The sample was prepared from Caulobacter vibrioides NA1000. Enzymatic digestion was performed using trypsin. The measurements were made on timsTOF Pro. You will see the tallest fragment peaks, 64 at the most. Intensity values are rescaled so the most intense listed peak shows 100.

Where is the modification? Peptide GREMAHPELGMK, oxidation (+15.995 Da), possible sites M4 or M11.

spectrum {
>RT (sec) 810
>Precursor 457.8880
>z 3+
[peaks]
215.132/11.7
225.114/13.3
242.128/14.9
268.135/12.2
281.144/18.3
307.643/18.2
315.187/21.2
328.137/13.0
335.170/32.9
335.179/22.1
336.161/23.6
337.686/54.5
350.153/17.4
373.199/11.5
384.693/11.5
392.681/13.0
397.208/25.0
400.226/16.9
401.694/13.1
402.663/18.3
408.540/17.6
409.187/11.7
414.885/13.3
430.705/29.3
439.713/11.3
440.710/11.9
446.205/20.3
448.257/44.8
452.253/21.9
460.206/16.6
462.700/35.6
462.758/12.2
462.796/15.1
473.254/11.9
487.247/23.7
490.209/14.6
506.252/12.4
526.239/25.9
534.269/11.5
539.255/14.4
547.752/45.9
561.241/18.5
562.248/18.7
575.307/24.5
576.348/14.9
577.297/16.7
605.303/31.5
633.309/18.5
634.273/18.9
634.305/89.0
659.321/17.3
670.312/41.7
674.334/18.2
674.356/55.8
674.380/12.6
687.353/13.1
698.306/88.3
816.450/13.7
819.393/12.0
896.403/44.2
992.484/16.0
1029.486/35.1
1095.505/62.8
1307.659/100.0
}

The modification is placed on M4, which gives GREM(+15.99)AHPELGMK. M4, not M11, is consistent with y6^2 at 337.686, y6 at 674.356 and b6 at 698.306.

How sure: 99%
Explained peaks:
mz,ion
335.179,y3
337.686,y6^2
397.208,y7-H2O^2
448.257,y4
462.700,b8^2
490.209,b4
547.752,b10^2
561.241,b5
577.297,y5
634.305,b6-CH4SO
670.312,a6
674.356,y6
698.306,b6
1029.486,y9